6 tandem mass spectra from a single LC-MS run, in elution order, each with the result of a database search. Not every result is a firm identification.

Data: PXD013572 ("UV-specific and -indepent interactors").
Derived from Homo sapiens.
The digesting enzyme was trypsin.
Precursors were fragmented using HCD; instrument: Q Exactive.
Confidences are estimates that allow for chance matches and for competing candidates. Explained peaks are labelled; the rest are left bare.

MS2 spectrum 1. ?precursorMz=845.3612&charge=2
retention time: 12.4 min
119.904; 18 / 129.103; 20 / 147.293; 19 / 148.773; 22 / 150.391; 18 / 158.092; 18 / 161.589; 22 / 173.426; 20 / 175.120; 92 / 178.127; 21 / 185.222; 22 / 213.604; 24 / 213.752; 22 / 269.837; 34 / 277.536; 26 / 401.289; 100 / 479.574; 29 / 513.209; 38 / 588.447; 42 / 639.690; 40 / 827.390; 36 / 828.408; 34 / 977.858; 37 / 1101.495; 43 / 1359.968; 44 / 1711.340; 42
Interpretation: no peptide assigned
Observed mass: 1688.708 Da

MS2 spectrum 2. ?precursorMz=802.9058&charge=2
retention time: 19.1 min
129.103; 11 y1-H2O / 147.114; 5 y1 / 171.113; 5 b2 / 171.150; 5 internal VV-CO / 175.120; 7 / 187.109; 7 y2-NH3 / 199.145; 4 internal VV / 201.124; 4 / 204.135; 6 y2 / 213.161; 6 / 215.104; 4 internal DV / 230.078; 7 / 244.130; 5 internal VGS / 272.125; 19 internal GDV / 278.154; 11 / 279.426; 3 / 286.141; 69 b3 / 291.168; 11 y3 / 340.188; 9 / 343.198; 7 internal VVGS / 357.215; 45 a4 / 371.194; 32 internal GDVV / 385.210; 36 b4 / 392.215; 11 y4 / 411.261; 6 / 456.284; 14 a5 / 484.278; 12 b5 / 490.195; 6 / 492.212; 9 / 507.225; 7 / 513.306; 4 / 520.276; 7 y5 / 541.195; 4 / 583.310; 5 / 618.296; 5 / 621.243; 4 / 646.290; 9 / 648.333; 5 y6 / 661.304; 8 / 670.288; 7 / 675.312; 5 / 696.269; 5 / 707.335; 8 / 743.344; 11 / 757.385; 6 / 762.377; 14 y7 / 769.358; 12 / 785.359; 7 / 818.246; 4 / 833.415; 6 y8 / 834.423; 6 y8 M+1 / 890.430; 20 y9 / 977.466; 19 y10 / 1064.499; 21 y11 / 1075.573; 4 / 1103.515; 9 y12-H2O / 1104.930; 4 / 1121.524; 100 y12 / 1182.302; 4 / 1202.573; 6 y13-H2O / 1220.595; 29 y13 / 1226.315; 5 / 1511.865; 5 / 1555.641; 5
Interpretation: IGDVVGSSGANQQTSGK (confidence 0.99)
Monoisotopic mass: 1603.7802 Da
Observed mass: 1603.797 Da
Order taken from the database: I1-G2

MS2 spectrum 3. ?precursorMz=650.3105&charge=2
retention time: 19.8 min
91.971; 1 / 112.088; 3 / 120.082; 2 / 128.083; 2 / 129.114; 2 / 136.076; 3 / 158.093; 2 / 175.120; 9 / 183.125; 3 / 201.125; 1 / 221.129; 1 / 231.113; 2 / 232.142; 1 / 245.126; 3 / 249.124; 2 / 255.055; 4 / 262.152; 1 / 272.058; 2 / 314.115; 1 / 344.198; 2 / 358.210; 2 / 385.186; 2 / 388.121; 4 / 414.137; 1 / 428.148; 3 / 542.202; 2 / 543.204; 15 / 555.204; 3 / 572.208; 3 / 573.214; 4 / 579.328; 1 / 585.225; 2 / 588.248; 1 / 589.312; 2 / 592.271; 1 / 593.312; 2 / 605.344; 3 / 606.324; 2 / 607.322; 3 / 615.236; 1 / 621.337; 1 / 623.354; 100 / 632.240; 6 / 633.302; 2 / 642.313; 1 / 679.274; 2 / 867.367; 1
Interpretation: unidentified
Observed mass: 1298.606 Da

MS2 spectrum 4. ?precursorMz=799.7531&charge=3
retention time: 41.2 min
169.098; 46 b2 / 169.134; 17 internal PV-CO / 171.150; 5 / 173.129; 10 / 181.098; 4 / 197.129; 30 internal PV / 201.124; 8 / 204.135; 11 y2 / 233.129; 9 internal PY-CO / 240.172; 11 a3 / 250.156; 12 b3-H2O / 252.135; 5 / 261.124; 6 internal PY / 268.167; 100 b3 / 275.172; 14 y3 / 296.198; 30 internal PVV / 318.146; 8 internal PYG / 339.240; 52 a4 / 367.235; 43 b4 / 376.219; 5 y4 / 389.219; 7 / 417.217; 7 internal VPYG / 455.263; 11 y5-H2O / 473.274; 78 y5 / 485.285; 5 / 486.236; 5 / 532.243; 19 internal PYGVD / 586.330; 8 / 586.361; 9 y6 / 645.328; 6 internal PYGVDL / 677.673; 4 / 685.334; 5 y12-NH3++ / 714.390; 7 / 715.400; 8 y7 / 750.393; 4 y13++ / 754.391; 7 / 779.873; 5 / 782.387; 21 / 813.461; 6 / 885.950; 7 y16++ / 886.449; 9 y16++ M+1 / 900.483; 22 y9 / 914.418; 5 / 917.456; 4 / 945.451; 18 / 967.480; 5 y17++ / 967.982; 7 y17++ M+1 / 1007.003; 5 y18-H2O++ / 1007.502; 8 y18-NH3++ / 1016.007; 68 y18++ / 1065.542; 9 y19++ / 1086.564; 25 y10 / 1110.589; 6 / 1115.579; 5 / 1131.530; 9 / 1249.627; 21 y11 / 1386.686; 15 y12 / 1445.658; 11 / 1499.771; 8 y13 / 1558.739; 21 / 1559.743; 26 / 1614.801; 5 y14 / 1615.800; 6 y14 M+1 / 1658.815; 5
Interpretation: APVVPYGVDLHYWGQELPTAGK (confidence 0.99)
Monoisotopic mass: 2396.2165 Da
Observed mass: 2396.237 Da
Order taken from the database: A1-P2, G7-V8, G14-Q15, G21-K22

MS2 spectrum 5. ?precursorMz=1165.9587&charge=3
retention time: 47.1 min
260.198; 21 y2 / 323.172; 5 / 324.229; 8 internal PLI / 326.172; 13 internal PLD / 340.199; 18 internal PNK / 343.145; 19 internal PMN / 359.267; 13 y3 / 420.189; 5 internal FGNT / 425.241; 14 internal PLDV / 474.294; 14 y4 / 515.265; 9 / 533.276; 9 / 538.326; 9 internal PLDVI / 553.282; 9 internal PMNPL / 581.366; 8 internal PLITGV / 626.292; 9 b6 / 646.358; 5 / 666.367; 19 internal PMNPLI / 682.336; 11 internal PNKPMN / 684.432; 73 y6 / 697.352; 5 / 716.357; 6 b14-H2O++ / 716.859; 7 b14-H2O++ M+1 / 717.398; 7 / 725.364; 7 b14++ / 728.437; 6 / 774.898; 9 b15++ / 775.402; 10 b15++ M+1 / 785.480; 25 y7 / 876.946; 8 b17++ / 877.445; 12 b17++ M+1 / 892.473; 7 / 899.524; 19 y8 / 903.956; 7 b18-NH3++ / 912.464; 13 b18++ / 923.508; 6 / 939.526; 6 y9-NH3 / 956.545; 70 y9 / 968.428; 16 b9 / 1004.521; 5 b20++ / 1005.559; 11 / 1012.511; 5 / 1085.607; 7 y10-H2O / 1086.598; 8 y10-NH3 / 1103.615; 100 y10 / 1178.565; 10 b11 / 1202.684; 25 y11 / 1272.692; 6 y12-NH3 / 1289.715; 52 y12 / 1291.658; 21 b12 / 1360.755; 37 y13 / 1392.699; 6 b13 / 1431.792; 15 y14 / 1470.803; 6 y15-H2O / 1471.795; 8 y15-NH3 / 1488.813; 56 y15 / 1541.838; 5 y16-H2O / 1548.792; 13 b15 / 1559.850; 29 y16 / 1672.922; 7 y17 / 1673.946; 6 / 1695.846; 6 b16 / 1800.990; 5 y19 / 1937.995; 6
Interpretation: GDNPNKPMNPLITGVFGAIAGAASVFGNTPLDVIK (confidence 0.99)
Monoisotopic mass: 3494.8232 Da
Observed mass: 3494.854 Da
Order taken from the database: G1-K6, P7-N9, P10-L11, P30-L31, I34-K35

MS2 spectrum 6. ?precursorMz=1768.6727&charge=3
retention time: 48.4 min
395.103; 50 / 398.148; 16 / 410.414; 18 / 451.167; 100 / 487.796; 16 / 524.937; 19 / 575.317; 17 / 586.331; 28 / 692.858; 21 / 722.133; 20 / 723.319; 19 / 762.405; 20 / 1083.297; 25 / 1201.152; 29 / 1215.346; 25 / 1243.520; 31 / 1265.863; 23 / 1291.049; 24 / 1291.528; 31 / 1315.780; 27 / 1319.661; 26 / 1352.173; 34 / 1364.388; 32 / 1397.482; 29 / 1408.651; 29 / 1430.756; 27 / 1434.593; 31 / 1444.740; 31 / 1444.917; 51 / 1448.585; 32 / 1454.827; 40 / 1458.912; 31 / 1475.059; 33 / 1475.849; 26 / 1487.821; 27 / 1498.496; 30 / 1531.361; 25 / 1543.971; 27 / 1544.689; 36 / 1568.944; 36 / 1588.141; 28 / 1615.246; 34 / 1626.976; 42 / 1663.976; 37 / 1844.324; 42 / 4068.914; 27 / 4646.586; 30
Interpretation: not identified
Observed mass: 5302.996 Da